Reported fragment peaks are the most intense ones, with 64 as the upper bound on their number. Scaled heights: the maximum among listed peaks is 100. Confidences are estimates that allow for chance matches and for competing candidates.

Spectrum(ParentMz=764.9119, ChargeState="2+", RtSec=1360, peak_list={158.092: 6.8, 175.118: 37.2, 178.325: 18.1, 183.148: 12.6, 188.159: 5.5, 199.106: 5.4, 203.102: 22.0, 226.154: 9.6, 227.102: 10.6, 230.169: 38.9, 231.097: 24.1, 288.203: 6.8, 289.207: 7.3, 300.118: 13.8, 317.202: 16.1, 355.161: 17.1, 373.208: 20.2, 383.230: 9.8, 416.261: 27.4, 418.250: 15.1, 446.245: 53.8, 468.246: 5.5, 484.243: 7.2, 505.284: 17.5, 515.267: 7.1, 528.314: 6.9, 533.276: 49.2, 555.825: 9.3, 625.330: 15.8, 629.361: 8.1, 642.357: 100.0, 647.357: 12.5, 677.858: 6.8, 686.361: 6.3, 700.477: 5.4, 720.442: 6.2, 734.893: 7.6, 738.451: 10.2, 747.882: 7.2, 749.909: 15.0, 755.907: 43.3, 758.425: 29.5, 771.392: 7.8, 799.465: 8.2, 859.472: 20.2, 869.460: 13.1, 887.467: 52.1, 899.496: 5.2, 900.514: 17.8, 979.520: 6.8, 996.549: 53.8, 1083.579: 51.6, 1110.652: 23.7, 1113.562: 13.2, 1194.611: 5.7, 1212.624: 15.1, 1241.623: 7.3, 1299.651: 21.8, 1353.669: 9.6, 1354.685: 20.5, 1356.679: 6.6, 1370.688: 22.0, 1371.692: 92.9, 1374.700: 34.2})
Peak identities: {"y1 +R": 175.12, "y2 +L": 288.20, "y3 +Q": 416.26, "y5 +PE": 642.36, "y6 +E": 771.39, "b5": 758.43, "b6 +E": 887.47, "b8 +PE": 1113.56, "b9 +Q": 1241.62, "b10²⁺ +L": 677.86, "y1-NH3": 158.09, "y5-NH3": 625.33, "y7-H2O": 1110.65, "y7-H2O²⁺": 555.83, "b6-H2O": 869.46, "a6": 859.47, "p-H2O²⁺": 755.91, "int(PEQ)": 355.16, "int(PEQL)": 468.25, "cleaved tag": 230.17}
Possible identities:
#1 SESPK(+229.16)EPEQLR, 98%
PTMs: a TMT 6/10/11-plex tag on K5 | Precursor mass error: -0.2 ppm | Bond coverage: 5 of 10

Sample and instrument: Sample organism: Homo sapiens. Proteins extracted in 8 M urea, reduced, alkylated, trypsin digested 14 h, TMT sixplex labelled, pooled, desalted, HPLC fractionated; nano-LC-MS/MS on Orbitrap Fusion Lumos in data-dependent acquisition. The peptides result from digestion with trypsin. Precursors were fragmented using HCD; instrument: Orbitrap Fusion Lumos.